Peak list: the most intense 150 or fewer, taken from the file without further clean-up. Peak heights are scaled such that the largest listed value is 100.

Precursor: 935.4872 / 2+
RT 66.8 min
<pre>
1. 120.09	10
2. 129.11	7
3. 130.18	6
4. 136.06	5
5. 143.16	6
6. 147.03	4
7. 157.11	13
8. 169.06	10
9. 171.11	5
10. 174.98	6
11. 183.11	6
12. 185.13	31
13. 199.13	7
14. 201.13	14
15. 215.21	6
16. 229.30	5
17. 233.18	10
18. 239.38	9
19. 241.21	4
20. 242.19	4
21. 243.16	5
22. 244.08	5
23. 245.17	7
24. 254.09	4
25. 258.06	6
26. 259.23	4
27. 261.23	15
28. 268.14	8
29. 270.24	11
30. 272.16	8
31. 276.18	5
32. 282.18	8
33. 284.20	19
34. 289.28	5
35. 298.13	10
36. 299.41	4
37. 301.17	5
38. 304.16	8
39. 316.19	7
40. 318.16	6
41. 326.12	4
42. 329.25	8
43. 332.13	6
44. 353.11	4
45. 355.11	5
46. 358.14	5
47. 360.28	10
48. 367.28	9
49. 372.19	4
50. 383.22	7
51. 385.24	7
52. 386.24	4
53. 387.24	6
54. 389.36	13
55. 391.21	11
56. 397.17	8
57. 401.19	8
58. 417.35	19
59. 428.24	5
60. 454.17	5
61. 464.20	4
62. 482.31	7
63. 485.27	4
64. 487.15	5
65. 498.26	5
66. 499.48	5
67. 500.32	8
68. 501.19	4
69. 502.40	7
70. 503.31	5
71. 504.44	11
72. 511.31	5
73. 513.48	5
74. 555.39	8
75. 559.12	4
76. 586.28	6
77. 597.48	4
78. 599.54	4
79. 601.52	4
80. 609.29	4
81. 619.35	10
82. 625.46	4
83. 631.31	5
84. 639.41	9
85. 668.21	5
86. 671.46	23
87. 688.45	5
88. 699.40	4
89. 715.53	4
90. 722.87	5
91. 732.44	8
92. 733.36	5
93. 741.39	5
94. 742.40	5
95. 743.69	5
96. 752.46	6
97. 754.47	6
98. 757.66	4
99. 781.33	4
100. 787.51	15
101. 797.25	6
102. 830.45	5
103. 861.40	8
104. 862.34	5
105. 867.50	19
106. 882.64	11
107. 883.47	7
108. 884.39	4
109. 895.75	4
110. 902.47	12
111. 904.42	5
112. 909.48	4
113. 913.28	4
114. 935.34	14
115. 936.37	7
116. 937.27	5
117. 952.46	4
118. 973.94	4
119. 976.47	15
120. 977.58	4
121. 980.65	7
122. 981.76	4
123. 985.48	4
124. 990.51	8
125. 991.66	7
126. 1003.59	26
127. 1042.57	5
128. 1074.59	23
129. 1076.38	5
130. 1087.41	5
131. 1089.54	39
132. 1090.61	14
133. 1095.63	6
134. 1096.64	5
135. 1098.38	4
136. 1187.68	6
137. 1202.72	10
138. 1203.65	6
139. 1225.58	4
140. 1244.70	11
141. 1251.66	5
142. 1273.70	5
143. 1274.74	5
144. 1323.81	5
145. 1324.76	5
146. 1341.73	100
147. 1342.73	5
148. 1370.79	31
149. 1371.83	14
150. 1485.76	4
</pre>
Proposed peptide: LAVTDPAILDELDIDEK
Estimated confidence: secure, 99%
Matched intensity: 26%; Backbone bonds with an ion: 15 of 16; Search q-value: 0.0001; Organism: Exaiptasia diaphana; Order not fixed by the main ion series: L1-A2
Ions assigned: 147.03 y1, 276.18 y2, 391.21 y3, 504.44 y4, 619.35 y5, 732.44 y6, 861.40 y7, 976.47 y8, 1089.54 y9, 1202.72 y10, 1273.70 y11, 1370.79 y12, 1485.76 y13, 185.13 b2, 284.20 b3, 385.24 b4, 500.32 b5, 597.48 b6, 1251.66 b12, 129.11 y1-H2O, 367.28 b4-H2O, 482.31 b5-H2O, 157.11 a2, 862.34 y7 isotope, 977.58 y8 isotope, 1090.61 y9 isotope, 1203.65 y10 isotope, 1274.74 y11 isotope, 1371.83 y12 isotope

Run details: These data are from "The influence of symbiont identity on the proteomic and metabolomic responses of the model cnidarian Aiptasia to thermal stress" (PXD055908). Sample origin: Exaiptasia diaphana. Conditions of this sample: material: host tissue fraction (symbionts removed). Proteins were proteolysed with trypsin. Instrument and fragmentation method: Orbitrap Fusion Lumos, HCD. The fragment scans are low resolution (about ±0.5 m/z).